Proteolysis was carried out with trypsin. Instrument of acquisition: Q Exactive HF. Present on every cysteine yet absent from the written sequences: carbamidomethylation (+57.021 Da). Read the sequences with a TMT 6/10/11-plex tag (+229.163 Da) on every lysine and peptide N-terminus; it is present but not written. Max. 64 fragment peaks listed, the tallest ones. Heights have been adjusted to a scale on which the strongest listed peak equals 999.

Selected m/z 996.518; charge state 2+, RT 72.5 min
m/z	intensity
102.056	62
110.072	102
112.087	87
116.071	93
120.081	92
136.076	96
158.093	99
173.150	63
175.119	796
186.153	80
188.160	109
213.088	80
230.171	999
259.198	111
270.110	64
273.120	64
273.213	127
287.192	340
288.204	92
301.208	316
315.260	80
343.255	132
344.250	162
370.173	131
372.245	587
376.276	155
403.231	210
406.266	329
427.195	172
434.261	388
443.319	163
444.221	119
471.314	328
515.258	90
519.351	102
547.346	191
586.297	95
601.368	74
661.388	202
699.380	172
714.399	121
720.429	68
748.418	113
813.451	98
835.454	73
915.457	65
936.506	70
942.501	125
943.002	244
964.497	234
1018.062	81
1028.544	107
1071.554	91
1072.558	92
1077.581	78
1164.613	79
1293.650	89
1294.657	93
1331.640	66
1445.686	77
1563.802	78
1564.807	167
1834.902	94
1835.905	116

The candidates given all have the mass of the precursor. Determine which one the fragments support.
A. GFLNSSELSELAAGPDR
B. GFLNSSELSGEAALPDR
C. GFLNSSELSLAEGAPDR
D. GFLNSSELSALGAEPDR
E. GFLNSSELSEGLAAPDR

A
Matched b and y ions by option: 19 for A, 14 for B, 15 for C, 14 for D and 16 for E.

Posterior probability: 99%
Fragment annotation: E immonium at 102.056, R-NH3 immonium at 112.087, F immonium at 120.081, y1-NH3 at 158.093, y1 at 175.119, PD internal at 213.088, tag ion at 230.171, a1 at 259.198, GPD internal at 270.110, y2-NH3 at 273.120, b1 at 287.192, y3-NH3 at 370.173, a2 at 406.266, y4-NH3 at 427.195, b2 at 434.261, y4 at 444.221, y5 at 515.258, a3 at 519.351, b3 at 547.346, y6 at 586.297, b4 at 661.388, y7 at 699.380, a5 at 720.429, b5 at 748.418, b6 at 835.454, y9 at 915.457, a7 at 936.506, b7 at 964.497, y10 at 1028.544, b8 at 1077.581, b9 at 1164.613, b10 at 1293.650, b10 iso1 at 1294.657, y13 at 1331.640, y14 at 1445.686